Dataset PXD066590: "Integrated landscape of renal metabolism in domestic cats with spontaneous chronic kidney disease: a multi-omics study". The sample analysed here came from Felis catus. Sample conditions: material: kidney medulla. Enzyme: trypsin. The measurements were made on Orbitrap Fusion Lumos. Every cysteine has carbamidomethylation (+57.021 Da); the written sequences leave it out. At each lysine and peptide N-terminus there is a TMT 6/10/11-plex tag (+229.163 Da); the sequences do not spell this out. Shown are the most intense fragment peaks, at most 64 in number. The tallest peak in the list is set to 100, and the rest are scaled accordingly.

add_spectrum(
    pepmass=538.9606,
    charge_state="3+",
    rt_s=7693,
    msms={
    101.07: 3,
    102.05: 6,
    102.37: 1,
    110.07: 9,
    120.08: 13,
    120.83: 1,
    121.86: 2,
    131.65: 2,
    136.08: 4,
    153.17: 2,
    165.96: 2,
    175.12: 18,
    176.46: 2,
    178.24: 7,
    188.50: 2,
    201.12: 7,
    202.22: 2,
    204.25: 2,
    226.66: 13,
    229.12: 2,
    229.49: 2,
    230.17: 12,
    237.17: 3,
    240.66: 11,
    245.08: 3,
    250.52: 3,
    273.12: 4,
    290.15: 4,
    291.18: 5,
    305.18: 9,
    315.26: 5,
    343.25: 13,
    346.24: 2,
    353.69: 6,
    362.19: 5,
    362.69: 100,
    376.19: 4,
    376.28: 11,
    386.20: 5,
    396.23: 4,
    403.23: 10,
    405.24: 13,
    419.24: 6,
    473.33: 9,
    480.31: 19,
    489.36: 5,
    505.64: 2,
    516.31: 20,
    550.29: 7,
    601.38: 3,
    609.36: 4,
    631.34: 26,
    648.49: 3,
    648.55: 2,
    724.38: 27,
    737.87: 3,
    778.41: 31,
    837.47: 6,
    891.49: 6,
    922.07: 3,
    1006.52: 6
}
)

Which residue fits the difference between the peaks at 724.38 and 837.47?
Spacing 113.09 -> leucine or isoleucine (L/I), residue mass 113.08.

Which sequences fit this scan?
IHEDIFDIIDR - 0.99

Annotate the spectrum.
175.12 -> y1; 290.15 -> y2; 403.23 -> y3; 516.31 -> y4; 631.34 -> y5; 778.41 -> y6; 891.49 -> y7; 1006.52 -> y8; 343.25 -> b1; 480.31 -> b2; 240.66 -> b2++; 609.36 -> b3; 305.18 -> b3++; 724.38 -> b4; 362.69 -> b4++; 837.47 -> b5; 419.24 -> b5++; 550.29 -> b7++; 273.12 -> y2-NH3; 386.20 -> y3-NH3; 353.69 -> b4-H2O++; 315.26 -> a1; 201.12 -> int DI-CO; 229.12 -> int DI; 245.08 -> int ED; 376.19 -> int DIF; 102.05 -> immonium E; 110.07 -> immonium H; 120.08 -> immonium F; 230.17 -> tag ion

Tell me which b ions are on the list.
b1, b2, b3, b4, b5 and b7.